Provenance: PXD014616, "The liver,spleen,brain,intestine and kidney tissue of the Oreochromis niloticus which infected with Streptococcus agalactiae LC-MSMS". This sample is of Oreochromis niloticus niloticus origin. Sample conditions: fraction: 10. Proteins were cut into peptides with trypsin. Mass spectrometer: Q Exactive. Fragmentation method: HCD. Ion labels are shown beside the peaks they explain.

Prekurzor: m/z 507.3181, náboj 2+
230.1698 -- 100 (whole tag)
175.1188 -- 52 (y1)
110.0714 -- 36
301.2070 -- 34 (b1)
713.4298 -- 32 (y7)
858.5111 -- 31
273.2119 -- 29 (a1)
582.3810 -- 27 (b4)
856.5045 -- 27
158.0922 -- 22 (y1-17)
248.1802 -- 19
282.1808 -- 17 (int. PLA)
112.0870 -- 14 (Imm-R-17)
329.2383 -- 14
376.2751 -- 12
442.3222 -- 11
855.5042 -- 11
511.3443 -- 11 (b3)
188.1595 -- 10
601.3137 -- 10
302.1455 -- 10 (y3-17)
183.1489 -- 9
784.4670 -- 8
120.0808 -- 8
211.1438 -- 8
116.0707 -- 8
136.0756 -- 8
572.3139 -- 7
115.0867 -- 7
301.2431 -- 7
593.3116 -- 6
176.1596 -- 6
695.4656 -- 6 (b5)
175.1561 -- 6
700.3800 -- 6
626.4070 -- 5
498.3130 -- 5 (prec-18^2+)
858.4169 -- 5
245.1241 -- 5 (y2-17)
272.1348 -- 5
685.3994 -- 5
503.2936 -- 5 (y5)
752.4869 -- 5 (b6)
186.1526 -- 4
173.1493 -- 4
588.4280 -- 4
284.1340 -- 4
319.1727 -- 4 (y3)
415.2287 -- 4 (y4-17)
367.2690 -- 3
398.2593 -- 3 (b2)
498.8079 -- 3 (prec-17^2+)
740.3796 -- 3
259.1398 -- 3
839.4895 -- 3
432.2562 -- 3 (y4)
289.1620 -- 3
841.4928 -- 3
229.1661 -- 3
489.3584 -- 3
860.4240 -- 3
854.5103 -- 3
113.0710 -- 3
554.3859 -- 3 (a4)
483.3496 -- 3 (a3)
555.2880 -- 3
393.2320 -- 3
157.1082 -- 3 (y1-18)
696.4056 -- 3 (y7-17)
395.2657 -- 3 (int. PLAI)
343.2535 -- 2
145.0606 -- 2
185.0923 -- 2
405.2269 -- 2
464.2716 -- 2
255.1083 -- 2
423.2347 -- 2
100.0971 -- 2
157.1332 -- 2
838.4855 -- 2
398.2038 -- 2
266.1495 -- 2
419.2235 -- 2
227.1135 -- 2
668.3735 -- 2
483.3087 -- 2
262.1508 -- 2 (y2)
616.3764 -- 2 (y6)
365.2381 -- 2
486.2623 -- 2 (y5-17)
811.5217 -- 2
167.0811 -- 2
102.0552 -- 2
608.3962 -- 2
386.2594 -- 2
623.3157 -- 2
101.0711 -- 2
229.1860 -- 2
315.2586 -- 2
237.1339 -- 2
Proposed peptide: (tmt)-APLAIGSR [almost certain]
Modified residues: a TMT 6/10/11-plex tag on the N-terminus
Molecular formula: C42[13C]4H81N12[15N]O12
Precursor error: -1.5 ppm
Share of listed intensity explained: 50%
Protein match: Collagen type VI alpha 3 chain (COL6A3, A0A669BIT2)
Position in protein: 1391-1398
Observed mass: 1012.622 Da
Residues whose order the peaks leave open: none